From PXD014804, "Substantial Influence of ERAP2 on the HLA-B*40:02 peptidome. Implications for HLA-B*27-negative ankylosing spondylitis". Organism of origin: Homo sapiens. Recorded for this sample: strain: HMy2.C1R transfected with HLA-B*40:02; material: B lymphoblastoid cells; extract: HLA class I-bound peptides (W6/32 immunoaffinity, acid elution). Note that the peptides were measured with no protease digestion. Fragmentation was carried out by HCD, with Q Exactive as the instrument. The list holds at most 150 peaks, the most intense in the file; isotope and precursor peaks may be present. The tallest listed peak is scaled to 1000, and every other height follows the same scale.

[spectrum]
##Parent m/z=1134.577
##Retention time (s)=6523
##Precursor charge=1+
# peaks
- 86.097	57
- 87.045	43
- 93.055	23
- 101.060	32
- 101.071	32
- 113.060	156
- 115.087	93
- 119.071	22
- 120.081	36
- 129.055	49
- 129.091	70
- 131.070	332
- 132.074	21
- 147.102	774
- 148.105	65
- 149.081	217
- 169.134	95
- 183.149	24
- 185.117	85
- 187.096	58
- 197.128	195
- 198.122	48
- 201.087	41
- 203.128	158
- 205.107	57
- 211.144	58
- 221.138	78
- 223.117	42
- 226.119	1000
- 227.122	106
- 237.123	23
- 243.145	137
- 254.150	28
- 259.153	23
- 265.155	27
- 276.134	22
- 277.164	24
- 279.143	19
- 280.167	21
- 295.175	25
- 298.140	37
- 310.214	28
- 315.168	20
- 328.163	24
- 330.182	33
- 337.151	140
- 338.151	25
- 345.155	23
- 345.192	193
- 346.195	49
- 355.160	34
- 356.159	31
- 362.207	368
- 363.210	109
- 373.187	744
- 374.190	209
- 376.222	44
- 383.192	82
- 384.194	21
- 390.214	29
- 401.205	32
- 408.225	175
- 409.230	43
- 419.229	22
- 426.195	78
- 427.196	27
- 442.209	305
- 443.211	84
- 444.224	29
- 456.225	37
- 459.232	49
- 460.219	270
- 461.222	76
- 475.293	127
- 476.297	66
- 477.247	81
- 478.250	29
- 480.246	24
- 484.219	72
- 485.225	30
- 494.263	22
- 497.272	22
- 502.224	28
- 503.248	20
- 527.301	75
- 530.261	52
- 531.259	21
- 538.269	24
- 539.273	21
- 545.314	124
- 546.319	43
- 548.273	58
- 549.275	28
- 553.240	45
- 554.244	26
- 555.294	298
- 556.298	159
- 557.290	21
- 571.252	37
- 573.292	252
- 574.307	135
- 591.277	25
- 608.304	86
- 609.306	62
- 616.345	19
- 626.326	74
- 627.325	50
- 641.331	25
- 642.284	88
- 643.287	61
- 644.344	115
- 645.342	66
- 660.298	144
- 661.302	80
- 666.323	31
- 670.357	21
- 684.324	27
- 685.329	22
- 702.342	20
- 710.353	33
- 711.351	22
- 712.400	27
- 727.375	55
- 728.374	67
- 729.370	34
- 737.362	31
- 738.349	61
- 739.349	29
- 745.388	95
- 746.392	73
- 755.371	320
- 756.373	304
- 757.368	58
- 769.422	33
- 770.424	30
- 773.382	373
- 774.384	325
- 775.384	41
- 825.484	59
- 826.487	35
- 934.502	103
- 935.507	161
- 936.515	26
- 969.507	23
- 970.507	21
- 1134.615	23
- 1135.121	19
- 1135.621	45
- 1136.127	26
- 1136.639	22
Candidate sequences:
* AEPQFSLPVF | 0.90
Molecular formula: C55H79N11O15
Intensity explained: 23%
Bond coverage: 7 of 9
Source protein: eEF1A lysine and N-terminal methyltransferase (METTL13, Q8N6R0)
Residues: 196-205
Order not fixed by the main ion series: A1-E2, F5-S6
Labelled peaks: {"773.38": "b7+", "362.21": "y3+", "774.38": "b7+ isotope", "755.37": "b7-H2O+", "756.37": "b7-H2O+ isotope", "660.30": "b6+", "475.29": "y4+", "363.21": "y3+ isotope", "934.50": "y8+", "745.39": "a7+", "642.28": "b6-H2O+", "661.30": "b6+ isotope", "426.20": "b4+", "746.39": "a7+ isotope", "476.30": "y4+ isotope", "643.29": "b6-H2O+ isotope", "86.10": "imm(L/I)", "201.09": "b2+", "775.38": "b7+ 2nd isotope", "298.14": "b3+", "120.08": "imm(F)", "101.07": "imm(Q)", "427.20": "b4+ isotope", "265.16": "y2+", "969.51": "b9+", "970.51": "b9+ isotope"}